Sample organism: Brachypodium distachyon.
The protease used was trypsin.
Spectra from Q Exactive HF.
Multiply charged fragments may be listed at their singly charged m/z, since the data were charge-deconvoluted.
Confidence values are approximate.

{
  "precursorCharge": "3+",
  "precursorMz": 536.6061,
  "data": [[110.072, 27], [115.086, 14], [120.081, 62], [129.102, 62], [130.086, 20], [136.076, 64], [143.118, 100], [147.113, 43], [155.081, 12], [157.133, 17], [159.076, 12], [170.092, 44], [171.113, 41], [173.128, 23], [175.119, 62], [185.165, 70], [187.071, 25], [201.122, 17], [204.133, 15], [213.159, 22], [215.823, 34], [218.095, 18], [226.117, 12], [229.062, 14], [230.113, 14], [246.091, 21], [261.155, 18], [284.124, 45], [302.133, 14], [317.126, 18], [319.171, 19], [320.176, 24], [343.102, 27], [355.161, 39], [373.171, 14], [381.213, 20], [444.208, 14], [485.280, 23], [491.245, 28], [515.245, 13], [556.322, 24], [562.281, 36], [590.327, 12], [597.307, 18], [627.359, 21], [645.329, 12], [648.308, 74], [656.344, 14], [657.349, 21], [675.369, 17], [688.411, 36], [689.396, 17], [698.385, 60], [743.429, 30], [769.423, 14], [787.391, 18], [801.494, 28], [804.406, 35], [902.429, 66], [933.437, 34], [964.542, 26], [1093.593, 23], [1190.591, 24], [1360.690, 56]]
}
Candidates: {"RFQTDVGELATEGGK": "99%"}
Elemental formula: C68H110N20O25; Calculated mass: 1606.7951 Da; Intensity explained: 31%; Bonds covered: 8 of 14; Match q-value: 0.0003; Protein match: Translation initiation factor IF-3 (LOC100826551, I1IDE7); Position in protein: 226-240; Measured neutral mass: 1606.796 Da; Order taken from the database: R1-D5, V6-G7, T11-E12
Peak annotations: y1 +K = 147.113; y2 +G = 204.133; y3 +G = 261.155; y5 +TE = 491.245; y6 +A = 562.281; y7 +L = 675.369; b5 = 648.308; b7 +VG = 804.406; b8 +E = 933.437; y1-H2O = 129.102; y1-NH3 = 130.086; y4-NH3 = 373.171; y7-H2O = 657.349; y8-NH3 = 787.391; b9-NH3++ = 515.245; internal-ATE-H2O = 284.124; internal-ATE = 302.133; internal-QTDV = 444.208; Imm-F = 120.081